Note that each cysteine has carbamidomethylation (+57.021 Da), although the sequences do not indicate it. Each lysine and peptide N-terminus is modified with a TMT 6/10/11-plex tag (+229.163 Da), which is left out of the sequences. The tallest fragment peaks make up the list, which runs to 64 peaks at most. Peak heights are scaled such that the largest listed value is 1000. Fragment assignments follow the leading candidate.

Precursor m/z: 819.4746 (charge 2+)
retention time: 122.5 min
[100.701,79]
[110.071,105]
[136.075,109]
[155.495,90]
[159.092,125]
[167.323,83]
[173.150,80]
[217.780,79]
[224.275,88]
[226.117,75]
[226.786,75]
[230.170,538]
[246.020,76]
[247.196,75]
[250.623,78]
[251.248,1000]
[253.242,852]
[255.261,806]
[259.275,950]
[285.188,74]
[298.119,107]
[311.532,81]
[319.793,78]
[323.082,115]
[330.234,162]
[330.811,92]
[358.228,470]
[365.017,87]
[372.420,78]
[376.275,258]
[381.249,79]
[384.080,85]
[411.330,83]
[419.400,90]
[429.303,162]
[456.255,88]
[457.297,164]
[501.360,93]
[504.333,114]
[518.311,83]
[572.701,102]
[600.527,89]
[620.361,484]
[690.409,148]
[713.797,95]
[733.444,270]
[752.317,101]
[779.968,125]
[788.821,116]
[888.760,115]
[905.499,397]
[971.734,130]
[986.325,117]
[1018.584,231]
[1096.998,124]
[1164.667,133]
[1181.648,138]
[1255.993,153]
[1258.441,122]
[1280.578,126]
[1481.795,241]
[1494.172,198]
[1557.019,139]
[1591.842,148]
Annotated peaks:
m/z 230.170: whole tag
m/z 620.361: b3
m/z 358.228: b1
m/z 905.499: y5
m/z 733.444: b4
m/z 376.275: y1
m/z 1018.584: y6
m/z 457.297: b2
m/z 429.303: a2
m/z 330.234: a1
m/z 690.409: y3
m/z 1181.648: y7
m/z 159.092: Imm-W
m/z 504.333: y2
m/z 136.075: Imm-Y
Putative IDs:
* QVYISQWQK (prob. 99%)
Modified residues: only the fixed ones
Elemental formula: C71[13C]8H122N16[15N]2O19
Precursor mass error: +0.2 ppm
Intensity explained: 31%
Backbone bonds with an ion: 7 of 8
Measured neutral mass: 1636.935 Da
Residues whose order the peaks leave open: S5-Q6

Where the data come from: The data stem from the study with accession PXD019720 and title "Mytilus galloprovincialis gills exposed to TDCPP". Sample organism: Mytilus galloprovincialis. Sample details: run type: fraction series; material: gills; mixed conditions: control, solvent control (acetone) and TDCPP 10 µg/L at 7 and 28 days; extract: high pH reversed-phase peptide fraction; fraction: fraction 7. The sample was digested using trypsin. The data come from LTQ Orbitrap Elite.